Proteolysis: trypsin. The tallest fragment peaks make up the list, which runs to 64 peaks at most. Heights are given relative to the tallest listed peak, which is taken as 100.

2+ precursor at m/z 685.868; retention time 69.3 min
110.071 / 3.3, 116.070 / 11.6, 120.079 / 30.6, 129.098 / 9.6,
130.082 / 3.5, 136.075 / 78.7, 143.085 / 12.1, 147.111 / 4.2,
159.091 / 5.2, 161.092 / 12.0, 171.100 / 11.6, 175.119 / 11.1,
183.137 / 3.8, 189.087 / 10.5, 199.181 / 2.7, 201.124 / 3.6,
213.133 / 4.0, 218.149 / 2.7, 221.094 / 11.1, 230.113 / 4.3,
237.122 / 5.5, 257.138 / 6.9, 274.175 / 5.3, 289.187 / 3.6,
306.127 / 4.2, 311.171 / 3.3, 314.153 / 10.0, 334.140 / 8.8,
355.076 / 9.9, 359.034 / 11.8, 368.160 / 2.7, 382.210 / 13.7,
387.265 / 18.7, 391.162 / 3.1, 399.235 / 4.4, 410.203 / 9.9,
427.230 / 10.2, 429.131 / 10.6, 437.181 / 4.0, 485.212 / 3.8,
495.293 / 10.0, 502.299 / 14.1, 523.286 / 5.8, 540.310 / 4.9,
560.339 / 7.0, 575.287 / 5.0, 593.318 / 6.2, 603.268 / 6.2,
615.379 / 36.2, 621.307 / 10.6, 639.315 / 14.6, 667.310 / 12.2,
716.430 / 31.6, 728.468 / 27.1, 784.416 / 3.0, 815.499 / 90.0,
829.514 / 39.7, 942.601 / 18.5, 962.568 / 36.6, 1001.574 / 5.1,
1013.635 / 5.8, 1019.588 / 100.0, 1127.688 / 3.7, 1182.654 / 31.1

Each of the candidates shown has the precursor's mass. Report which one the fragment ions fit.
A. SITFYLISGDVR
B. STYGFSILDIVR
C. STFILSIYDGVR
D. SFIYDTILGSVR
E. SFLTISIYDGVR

B, peptide STYGFSILDIVR.

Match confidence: 0.99
Peaks accounted for: 175.119 is y1; 502.299 is y4; 615.379 is y5; 728.468 is y6; 815.499 is y7; 962.568 is y8; 1019.588 is y9; 1182.654 is y10; 189.087 is b2; 1001.574 is y9-H2O; 334.140 is b3-H2O; 391.162 is b4-H2O; 161.092 is a2; 201.124 is int(SI); 221.094 is int(YG); 368.160 is int(YGF); 120.079 is immonium F; 136.075 is immonium Y
Looks chimeric with: LGANAILGVSLAAAK, 2+, precursor 684.91. Ions: 147.111 is y1; 218.149 is y2; 289.187 is y3; 427.230 is b5; 540.310 is b6; 560.339 is y6; 716.430 is y8; 829.514 is y9; 942.601 is y10; 1013.635 is y11